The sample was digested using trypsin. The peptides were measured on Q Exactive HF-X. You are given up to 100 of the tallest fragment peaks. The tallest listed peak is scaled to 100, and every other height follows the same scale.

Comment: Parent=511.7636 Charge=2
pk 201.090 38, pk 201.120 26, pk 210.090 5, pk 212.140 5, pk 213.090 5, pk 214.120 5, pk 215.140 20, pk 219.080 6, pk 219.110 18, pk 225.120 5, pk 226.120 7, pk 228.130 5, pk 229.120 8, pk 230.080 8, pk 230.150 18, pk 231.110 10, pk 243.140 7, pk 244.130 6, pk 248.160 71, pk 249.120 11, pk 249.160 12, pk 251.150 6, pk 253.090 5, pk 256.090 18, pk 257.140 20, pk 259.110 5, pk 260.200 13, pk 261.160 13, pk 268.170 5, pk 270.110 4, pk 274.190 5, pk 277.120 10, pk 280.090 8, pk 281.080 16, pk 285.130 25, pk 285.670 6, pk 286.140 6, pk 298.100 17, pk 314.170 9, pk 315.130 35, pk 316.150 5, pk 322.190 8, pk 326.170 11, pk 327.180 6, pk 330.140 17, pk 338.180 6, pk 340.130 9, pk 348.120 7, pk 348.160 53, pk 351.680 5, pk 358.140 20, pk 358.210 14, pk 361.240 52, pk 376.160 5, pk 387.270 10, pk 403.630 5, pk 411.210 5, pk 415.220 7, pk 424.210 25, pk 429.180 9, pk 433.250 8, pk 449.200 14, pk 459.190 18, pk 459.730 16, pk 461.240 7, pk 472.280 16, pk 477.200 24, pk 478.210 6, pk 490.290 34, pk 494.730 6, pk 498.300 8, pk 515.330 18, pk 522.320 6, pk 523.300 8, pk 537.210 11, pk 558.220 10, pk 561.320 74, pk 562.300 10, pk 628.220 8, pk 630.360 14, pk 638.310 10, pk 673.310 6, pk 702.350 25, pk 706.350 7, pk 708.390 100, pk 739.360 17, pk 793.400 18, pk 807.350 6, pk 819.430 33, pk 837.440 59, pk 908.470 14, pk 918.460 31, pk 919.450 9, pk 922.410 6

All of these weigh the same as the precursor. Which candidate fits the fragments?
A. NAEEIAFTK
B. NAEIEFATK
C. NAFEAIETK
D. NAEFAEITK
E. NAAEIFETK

D, which is NAEFAEITK.

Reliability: secure
What each peak is:
ion	m/z
y2-H2O	230.15
y2	248.16
b3-NH3	298.10
internal AEI	314.17
b3	315.13
y3	361.24
internal AEIT	415.22
internal FAEI	461.24
y4-H2O	472.28
internal EFAE	477.20
y4	490.29
y5	561.32
y6	708.39
y7-H2O	819.43
y7	837.44
y8	908.47